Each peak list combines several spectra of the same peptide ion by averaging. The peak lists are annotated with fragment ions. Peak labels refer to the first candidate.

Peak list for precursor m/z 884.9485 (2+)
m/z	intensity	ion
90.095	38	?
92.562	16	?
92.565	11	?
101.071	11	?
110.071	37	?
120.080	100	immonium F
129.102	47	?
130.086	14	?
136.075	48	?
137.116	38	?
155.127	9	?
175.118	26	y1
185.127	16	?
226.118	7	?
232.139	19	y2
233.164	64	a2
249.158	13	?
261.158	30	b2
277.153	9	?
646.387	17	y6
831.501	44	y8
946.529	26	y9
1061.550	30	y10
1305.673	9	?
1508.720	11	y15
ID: FLTCGSVDDGKSTLIGR
Assignment confidence: good, 90%
Mods: none
Formula: C75H125N21O26S
Order not shown by the fragments: F1-L2, T3-V7, G10-K11, S12-I15

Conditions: Sample: Escherichia coli. Fragmentation method: HCD.